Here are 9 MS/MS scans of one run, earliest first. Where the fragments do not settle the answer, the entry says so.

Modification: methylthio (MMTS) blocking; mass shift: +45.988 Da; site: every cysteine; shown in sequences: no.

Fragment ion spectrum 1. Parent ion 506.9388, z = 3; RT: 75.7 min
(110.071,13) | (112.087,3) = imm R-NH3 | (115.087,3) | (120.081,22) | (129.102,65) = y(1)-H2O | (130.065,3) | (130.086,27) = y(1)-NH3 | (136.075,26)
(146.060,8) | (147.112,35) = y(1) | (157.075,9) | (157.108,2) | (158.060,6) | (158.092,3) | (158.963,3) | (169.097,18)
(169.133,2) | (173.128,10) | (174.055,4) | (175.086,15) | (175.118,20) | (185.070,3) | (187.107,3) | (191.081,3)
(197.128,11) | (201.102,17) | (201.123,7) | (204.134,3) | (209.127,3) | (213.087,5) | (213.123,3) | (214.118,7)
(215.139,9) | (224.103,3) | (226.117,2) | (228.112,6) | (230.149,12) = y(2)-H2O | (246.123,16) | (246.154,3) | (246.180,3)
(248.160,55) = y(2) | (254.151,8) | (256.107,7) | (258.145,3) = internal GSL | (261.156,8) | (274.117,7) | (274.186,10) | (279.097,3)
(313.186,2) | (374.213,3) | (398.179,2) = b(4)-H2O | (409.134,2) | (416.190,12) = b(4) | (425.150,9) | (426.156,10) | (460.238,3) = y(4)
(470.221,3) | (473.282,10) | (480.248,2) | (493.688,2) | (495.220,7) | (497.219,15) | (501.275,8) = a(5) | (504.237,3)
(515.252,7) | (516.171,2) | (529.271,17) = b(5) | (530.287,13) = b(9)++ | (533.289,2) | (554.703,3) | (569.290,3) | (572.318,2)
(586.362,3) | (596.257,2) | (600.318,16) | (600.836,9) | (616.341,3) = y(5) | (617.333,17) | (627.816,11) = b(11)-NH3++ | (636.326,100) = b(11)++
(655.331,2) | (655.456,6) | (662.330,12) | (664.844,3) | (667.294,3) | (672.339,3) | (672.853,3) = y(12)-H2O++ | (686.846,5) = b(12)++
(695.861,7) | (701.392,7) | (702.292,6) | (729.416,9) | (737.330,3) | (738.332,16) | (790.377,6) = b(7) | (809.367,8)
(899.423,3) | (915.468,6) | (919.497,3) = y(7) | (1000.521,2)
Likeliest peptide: RDGSLAW[Trp->Kynurenin]LRPDTK (confidence 90%)
Mass error: -0.3 ppm
Explained intensity: 41%
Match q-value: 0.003
Neutral mass: 1517.795 Da

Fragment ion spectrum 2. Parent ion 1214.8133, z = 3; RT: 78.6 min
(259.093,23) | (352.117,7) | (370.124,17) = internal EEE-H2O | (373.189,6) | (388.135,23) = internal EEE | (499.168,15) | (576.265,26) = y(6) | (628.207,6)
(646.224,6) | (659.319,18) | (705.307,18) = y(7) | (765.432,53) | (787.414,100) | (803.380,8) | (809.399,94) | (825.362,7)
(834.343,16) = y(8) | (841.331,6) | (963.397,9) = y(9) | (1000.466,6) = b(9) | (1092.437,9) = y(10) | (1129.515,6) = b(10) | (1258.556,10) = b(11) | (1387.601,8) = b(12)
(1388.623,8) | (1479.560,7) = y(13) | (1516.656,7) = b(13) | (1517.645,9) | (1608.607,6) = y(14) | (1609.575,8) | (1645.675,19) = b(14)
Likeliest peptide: IGENTAREEEEEEEEEEEEEEEEEEGKEGDA via the M+2 peak (confidence 90%)
Explained intensity: 34%
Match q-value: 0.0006
Neutral mass: 3641.418 Da (M+2 peak)

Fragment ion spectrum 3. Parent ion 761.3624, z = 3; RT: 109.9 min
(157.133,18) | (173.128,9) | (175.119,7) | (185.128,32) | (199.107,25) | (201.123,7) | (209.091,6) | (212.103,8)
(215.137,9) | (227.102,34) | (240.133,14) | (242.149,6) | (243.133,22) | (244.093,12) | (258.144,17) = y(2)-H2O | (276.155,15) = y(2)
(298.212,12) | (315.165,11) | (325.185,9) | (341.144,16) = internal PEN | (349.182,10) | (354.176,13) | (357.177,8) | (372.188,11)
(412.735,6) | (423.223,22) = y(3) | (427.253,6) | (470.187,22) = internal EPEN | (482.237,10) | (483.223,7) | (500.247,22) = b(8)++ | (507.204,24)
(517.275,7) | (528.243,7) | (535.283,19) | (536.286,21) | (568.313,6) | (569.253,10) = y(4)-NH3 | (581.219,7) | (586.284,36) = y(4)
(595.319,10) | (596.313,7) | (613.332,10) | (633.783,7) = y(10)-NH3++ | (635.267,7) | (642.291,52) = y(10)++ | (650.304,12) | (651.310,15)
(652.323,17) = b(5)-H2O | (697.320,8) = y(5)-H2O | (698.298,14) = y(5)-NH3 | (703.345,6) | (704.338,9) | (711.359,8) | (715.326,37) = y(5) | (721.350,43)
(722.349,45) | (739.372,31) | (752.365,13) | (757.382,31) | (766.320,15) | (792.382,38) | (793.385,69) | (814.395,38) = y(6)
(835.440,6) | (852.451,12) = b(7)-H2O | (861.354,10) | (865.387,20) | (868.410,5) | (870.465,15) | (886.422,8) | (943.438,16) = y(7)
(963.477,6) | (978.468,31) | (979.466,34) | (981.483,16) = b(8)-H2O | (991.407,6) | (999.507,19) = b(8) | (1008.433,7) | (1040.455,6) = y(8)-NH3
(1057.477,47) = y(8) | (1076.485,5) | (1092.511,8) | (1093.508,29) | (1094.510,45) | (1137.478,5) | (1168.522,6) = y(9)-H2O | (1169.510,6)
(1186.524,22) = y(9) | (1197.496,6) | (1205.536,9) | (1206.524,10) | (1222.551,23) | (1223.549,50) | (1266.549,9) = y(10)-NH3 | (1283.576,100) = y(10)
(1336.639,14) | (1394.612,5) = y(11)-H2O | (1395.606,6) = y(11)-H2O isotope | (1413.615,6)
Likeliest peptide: EK[Glutaryl]QIGSIEPENEVEYFEK (confidence 45%) or another sequence or form (confidence 55%)
Neutral mass: 2281.065 Da

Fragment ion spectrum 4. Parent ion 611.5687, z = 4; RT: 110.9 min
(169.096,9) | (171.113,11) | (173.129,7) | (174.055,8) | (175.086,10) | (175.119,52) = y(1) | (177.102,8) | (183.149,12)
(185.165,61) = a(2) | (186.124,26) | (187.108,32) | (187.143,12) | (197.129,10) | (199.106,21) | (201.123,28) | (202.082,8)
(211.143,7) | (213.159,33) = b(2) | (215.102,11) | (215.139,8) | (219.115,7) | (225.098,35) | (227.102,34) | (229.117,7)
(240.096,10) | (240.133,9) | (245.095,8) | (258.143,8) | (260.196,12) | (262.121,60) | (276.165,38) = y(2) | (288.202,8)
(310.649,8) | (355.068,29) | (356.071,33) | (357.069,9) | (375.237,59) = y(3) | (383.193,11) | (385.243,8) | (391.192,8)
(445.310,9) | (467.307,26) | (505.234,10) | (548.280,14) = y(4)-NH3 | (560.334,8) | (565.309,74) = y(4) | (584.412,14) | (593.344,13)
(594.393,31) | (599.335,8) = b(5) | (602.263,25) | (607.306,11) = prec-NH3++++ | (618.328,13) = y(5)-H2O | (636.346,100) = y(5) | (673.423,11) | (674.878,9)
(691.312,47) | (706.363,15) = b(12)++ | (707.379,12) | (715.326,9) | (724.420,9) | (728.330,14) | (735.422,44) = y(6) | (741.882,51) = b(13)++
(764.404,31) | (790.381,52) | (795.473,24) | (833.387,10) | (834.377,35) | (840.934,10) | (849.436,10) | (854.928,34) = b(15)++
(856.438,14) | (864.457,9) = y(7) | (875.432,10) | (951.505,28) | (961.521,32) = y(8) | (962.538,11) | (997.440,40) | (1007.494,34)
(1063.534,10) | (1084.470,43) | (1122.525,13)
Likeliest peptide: VLEKEKDHVEGFAPEVAW[Trp->Kynurenin]VTR (confidence 90%)
Mass error: -3.5 ppm
Explained intensity: 36%
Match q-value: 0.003
Neutral mass: 2442.246 Da

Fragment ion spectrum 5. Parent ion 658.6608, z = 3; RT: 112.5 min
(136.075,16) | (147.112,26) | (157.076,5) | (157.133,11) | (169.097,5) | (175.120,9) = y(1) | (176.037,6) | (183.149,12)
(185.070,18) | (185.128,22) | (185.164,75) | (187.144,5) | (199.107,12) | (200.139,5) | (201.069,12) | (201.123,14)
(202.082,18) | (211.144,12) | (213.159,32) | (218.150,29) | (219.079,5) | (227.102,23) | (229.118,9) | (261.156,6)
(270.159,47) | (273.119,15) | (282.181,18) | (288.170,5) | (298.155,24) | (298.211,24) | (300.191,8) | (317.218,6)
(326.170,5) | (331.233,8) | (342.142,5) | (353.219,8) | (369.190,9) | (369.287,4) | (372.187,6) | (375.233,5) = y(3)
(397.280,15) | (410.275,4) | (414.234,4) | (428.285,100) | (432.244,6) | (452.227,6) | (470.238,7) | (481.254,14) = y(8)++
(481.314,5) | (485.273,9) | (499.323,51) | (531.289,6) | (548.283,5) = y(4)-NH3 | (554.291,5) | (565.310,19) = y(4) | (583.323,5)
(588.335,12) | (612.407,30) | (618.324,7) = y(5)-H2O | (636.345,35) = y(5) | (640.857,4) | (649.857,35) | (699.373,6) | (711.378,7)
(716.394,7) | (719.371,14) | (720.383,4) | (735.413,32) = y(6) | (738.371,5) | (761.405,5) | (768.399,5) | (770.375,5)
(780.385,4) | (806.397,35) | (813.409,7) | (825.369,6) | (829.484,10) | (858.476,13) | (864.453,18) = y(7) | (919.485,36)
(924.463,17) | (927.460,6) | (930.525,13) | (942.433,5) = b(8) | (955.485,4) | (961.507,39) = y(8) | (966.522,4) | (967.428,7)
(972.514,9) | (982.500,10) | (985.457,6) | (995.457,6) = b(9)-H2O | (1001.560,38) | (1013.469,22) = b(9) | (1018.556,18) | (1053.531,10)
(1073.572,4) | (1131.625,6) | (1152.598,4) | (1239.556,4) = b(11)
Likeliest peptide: EKDHVEGFAPEVAW[Trp->Kynurenin]VTR (confidence 90%)
Mass error: -1.9 ppm
Explained intensity: 16%
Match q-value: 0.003
Neutral mass: 1972.961 Da

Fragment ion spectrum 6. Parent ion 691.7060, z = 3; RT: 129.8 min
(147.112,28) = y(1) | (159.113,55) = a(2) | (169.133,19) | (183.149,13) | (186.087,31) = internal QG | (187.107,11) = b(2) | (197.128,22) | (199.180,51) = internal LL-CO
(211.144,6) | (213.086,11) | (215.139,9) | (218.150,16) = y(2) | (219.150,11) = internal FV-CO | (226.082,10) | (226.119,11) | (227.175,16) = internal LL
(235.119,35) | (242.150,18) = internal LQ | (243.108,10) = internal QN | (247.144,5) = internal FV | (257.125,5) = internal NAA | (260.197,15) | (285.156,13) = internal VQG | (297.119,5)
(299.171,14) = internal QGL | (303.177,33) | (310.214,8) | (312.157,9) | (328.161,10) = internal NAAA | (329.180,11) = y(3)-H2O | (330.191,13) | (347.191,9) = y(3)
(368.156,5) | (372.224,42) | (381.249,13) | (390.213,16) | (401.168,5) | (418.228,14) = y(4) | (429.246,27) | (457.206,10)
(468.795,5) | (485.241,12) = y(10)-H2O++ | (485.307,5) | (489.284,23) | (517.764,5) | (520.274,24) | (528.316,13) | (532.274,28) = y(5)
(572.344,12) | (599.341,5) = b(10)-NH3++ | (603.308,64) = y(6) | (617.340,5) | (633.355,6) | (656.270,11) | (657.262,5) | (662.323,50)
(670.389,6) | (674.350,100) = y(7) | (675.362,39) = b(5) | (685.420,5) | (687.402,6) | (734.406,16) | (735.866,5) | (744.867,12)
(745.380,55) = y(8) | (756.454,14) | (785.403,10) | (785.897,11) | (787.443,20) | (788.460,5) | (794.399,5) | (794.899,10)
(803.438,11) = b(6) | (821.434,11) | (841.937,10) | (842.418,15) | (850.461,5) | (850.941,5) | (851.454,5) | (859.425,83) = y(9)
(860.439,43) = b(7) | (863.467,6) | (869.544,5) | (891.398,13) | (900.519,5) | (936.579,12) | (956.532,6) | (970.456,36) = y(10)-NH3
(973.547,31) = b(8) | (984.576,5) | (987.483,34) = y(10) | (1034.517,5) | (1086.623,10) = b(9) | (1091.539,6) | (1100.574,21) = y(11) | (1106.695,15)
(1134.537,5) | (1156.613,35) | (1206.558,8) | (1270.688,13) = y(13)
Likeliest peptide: SVK[Glutaryl]FVQGLLQNAAANAEAK (confidence 85%) or another sequence or form (confidence 15%)
Mass error: +2.9 ppm
Explained intensity: 53%
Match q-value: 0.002
Neutral mass: 2072.096 Da

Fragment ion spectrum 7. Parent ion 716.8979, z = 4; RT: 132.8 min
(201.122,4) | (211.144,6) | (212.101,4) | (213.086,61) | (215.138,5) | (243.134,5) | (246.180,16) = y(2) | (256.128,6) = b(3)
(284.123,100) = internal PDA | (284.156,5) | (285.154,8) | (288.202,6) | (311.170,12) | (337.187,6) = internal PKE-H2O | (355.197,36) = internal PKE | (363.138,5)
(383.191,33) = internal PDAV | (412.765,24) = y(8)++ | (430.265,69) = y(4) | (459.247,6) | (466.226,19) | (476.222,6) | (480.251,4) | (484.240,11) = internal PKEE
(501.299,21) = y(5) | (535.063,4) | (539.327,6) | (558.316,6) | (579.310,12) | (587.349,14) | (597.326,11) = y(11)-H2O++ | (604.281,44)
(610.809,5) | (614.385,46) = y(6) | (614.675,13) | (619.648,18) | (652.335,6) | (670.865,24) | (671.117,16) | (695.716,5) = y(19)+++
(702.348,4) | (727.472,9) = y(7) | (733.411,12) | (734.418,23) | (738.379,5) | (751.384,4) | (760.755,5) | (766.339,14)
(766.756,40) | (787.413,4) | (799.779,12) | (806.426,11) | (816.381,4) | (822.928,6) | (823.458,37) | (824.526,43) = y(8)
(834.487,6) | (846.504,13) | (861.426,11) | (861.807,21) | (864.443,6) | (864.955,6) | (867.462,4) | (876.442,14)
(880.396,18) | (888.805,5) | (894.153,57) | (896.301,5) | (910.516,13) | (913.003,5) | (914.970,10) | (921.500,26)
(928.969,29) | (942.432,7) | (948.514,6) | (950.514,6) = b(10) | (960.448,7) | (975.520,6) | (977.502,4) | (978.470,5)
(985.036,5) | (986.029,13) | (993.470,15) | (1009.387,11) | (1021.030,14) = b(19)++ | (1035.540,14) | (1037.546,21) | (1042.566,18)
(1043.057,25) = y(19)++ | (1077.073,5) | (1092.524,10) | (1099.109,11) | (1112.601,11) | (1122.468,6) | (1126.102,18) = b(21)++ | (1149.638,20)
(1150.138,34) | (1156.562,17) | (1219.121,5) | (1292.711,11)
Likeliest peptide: TGPKALPDAVTIIEPKEEEPILAPSVK + a sodium ion in place of a proton (+21.982 Da) (site open) (confidence 40%) or another sequence or form (confidence 60%)
Neutral mass: 2863.562 Da

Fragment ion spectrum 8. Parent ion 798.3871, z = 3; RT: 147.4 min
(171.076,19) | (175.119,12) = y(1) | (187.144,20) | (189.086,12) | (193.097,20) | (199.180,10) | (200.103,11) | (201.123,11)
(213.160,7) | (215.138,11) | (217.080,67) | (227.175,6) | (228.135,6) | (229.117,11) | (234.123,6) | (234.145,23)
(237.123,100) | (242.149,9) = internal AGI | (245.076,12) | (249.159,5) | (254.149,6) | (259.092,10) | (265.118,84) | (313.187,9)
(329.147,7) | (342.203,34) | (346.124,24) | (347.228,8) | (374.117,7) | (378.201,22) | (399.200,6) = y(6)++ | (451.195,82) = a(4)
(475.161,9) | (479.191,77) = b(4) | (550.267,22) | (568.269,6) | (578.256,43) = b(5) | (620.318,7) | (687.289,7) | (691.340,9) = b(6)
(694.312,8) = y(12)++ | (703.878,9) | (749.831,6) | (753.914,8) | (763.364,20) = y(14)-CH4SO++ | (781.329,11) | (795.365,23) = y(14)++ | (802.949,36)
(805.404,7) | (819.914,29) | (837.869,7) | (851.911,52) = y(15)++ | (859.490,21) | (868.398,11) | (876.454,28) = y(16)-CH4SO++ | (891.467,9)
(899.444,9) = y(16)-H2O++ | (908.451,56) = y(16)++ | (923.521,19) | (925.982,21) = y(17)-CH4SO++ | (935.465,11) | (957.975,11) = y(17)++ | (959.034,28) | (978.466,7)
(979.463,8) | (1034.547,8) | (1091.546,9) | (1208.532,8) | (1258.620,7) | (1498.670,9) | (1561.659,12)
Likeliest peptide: Q[Ammonia-loss]FGYVILTTSAGIM[Oxidation]DHEEARR (confidence 35%) or another sequence or form (confidence 65%)
Neutral mass: 2392.139 Da

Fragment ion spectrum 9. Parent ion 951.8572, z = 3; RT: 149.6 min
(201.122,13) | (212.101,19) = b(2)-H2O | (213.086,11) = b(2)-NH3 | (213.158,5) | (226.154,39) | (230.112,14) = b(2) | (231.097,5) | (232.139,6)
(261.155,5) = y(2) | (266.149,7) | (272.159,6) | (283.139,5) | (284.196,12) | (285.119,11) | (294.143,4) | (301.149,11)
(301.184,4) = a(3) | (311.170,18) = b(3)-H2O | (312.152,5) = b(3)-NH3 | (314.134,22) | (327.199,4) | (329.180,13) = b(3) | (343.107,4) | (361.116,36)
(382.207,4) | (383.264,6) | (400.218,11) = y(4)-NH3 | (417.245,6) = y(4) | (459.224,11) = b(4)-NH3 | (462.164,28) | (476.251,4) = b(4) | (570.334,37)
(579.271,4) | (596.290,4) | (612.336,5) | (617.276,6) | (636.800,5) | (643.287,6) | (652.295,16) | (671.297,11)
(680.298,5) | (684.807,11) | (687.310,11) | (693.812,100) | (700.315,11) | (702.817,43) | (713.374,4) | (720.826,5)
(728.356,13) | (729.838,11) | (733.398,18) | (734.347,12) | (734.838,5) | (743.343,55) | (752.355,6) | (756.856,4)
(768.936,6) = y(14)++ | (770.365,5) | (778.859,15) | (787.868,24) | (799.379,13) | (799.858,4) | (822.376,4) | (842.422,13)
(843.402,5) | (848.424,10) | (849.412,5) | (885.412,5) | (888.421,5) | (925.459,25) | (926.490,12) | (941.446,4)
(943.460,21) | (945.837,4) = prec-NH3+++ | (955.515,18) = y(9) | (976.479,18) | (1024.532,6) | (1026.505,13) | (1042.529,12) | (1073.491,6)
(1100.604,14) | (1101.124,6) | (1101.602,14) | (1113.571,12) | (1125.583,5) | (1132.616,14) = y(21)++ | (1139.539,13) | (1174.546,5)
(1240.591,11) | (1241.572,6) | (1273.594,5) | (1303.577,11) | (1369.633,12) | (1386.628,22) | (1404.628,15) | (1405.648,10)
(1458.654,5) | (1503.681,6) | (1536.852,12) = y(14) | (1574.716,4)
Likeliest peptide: QTVFLPM[Oxidation]VGLVDPDKLKPNDLVGVNK via the M+1 peak (confidence 90%)
Explained intensity: 14%
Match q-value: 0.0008
Neutral mass: 2852.550 Da (M+1 peak)

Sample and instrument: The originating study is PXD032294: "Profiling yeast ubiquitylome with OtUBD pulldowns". The sample originates from Saccharomyces cerevisiae. Protein digestion was performed with trypsin. The mass spectrometer was Q Exactive.